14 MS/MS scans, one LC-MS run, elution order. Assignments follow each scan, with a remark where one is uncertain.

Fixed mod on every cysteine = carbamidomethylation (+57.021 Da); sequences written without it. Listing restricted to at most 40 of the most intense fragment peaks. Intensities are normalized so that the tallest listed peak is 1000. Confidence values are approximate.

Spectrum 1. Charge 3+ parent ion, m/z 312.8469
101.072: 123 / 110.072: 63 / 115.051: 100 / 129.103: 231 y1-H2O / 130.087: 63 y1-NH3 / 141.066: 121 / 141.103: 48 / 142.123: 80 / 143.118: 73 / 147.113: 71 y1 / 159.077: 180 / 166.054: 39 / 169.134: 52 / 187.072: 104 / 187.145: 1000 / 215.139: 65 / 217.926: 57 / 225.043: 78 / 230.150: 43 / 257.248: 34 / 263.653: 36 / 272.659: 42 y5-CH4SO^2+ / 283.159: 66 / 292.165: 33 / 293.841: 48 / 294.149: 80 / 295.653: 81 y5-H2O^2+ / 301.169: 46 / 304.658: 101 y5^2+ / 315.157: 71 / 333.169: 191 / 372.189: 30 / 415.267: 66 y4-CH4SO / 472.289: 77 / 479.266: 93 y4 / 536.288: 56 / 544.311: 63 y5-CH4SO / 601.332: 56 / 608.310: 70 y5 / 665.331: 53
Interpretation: KSLEGM(ox)KK
Confidence in the match: 0.30

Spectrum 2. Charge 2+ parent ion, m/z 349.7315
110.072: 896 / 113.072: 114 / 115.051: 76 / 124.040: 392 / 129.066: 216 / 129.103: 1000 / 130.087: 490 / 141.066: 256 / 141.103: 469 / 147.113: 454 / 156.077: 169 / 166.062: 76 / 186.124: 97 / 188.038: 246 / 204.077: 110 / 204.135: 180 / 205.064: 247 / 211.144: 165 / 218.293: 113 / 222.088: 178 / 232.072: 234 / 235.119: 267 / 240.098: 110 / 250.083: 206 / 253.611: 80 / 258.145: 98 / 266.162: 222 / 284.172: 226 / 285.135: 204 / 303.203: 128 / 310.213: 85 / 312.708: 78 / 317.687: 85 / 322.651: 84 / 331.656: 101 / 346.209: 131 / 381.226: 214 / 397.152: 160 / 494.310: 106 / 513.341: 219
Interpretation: unassigned

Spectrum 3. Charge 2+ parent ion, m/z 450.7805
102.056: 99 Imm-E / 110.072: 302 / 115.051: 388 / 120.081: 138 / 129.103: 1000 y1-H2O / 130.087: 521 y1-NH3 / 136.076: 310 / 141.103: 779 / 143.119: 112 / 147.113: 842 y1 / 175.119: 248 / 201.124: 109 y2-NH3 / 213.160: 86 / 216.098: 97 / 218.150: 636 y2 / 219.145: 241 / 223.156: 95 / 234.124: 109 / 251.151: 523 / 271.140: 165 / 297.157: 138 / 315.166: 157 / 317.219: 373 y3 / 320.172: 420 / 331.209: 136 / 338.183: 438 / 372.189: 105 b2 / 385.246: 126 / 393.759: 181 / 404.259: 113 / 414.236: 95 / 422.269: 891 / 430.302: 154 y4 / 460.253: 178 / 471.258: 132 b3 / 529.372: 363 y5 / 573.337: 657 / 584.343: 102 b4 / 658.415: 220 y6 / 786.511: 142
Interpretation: K(gg)EVIVAK
Confidence in the match: 0.98

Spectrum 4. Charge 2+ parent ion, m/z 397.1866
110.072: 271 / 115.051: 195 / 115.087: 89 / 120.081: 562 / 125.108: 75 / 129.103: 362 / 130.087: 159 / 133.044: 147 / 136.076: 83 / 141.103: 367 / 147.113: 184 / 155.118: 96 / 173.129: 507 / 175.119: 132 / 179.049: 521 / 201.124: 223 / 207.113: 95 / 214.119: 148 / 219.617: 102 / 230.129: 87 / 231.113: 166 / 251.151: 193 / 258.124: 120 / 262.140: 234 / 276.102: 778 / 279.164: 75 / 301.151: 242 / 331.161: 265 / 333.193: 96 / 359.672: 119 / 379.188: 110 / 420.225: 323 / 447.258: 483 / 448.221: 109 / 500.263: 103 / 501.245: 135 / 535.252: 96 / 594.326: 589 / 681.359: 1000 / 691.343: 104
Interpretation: unknown

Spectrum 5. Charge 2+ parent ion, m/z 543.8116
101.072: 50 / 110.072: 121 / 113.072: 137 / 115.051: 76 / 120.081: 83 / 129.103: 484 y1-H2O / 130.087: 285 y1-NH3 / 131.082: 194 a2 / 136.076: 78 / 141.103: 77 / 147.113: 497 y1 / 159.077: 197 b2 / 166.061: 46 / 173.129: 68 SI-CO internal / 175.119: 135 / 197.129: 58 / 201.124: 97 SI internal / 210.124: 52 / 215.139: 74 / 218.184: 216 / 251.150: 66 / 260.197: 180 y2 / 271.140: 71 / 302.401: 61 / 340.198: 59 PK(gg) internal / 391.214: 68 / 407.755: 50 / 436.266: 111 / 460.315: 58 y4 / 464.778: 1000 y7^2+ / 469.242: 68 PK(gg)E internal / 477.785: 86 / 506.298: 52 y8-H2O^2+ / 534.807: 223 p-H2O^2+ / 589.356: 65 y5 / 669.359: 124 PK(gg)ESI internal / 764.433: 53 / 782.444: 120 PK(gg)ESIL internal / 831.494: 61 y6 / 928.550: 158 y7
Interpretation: GTPK(gg)ESILK
Confidence in the match: 0.95

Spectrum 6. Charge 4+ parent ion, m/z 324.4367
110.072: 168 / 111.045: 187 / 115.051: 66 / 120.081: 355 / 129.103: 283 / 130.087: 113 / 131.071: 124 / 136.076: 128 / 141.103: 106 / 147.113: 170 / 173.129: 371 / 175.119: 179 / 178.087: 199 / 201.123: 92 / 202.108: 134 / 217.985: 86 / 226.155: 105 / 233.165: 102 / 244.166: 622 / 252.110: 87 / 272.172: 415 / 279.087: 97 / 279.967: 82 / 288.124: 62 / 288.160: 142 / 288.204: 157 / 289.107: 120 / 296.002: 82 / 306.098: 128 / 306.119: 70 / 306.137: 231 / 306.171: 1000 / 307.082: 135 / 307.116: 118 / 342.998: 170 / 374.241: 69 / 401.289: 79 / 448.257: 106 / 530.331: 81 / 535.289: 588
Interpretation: no confident match

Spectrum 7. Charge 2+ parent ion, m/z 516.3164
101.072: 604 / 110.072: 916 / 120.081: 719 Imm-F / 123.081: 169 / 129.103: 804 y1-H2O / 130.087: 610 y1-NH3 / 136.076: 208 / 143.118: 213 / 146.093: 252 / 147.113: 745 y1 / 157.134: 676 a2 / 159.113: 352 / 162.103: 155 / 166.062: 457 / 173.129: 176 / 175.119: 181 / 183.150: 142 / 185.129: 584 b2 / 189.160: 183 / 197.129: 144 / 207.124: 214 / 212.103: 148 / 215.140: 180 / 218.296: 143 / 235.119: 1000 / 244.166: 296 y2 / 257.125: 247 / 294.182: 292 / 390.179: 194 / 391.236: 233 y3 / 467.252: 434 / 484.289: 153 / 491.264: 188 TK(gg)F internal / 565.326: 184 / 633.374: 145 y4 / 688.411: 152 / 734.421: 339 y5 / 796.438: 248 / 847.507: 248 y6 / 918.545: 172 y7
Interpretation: LALTK(gg)FPK
Confidence in the match: 0.99

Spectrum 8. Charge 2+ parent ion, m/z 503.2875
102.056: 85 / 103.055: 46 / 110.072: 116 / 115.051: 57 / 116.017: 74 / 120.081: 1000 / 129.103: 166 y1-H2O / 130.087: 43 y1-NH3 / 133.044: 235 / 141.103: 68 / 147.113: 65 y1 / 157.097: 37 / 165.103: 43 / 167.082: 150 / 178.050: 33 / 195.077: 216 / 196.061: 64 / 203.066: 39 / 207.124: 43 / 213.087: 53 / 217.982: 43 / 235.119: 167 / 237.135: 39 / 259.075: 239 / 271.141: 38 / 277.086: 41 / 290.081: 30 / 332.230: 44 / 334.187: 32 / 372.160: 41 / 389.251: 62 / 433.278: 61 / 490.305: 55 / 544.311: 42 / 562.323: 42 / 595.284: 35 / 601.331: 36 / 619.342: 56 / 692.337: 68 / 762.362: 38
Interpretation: VM(ox)ILITDGK
Confidence in the match: 0.20
Could also be: TKRFSHTK picked at isotope +1 [0.05]
More than one sequence is compatible with the scan.

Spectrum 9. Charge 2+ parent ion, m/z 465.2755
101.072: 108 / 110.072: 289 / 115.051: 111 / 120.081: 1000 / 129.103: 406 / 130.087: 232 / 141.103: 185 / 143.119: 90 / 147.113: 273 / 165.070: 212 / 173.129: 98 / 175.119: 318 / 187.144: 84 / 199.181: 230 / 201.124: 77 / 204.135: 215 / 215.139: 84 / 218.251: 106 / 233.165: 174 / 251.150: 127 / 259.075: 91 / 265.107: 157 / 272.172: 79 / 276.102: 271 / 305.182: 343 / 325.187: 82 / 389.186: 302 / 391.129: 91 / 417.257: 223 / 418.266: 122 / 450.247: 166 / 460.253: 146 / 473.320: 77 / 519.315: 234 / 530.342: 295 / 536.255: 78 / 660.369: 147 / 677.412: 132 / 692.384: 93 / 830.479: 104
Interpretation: none found

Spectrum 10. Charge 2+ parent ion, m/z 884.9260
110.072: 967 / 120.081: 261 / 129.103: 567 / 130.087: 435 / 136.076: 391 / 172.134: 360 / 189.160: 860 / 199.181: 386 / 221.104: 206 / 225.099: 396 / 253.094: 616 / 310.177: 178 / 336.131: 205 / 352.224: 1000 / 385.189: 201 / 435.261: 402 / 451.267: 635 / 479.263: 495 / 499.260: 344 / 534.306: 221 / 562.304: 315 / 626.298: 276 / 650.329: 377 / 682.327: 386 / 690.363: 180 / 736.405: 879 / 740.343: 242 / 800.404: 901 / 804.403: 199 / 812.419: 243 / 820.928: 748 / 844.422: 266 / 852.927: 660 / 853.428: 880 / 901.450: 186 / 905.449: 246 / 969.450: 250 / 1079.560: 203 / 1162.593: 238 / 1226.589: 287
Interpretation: no reliable match

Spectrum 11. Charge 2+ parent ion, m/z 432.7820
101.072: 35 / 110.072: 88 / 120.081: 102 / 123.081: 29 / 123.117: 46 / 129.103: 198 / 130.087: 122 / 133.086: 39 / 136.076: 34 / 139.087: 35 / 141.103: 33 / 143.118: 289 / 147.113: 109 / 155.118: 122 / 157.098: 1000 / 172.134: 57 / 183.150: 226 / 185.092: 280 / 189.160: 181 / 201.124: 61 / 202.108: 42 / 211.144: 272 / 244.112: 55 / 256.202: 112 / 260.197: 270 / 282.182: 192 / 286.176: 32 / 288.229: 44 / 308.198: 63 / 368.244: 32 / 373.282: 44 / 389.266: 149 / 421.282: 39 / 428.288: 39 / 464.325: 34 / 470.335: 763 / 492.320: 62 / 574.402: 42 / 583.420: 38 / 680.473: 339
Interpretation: not identified

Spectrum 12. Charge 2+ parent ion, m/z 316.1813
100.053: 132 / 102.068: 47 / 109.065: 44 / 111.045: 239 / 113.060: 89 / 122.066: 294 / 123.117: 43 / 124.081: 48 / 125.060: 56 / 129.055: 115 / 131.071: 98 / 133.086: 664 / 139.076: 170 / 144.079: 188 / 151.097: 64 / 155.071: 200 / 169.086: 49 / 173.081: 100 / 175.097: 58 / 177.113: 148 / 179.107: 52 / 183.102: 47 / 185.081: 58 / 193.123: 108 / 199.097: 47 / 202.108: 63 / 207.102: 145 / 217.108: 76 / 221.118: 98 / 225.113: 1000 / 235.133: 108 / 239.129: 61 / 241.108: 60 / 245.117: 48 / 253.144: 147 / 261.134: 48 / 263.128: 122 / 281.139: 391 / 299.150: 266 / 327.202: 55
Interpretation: no peptide assigned

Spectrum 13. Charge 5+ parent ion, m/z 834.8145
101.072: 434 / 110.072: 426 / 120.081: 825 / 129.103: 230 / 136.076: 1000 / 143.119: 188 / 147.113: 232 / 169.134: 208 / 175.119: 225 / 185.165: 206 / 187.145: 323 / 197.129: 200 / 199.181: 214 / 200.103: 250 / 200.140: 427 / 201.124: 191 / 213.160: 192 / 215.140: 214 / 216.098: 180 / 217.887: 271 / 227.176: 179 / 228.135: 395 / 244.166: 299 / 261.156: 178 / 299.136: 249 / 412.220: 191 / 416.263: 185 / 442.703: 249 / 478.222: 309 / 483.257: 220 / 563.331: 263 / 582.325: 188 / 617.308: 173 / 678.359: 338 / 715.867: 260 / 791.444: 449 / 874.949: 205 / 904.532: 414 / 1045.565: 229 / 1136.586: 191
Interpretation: unidentified

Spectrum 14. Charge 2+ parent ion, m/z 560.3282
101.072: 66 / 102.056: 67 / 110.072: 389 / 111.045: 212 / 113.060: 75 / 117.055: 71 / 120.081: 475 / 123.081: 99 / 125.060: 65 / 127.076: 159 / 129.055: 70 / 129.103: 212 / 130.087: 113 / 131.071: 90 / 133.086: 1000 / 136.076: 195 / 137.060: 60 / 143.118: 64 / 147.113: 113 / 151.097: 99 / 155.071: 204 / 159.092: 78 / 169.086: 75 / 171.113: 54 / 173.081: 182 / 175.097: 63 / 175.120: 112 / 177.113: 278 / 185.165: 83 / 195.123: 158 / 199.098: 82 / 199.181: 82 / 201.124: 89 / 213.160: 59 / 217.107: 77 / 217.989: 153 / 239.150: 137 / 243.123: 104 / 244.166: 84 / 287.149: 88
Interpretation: no reliable match

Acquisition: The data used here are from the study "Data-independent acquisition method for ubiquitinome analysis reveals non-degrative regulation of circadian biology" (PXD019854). The sample analysed here came from Homo sapiens. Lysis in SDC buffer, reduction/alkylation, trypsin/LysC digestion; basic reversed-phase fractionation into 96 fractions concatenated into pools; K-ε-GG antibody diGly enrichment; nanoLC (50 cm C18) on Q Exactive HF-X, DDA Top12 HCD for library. Sample details: strain: U2OS; material: cells; treatment: MG132 (proteasome inhibitor); dose: 10 µM; time: 4 h; medium: DMEM with 10% fetal bovine serum; extract: diGly (K-ε-GG) antibody enrichment; fraction: pool P1. For digestion, trypsin was used. Fragmentation used: HCD.